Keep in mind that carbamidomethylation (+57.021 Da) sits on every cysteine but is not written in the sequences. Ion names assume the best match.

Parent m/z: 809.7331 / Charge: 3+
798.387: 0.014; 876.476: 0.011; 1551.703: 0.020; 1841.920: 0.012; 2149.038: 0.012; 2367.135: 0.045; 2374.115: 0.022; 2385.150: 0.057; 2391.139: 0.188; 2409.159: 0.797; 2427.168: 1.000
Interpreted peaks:
ion	m/z
y6	876.476
b14	1551.703
y14	1841.920
b18	2149.038
prec	2427.168
Suggested sequence: GPGKMDSRGEHRQDRRERPY 60%
Neutral mass: 2426.177 Da

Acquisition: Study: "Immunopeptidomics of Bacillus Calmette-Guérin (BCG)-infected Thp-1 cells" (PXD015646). Sample details: organism: Homo sapiens infected with Mycobacterium bovis BCG; strain: THP-1; material: macrophage-like cells (PMA-differentiated); treatment: infection with BCG-GFP; extract: HLA class I-bound peptides (W6/32 immunoprecipitation); fraction: pooled odd HPLC fractions. Which protease was used? None; the peptides were measured undigested. The measurements were made on Orbitrap Fusion Lumos.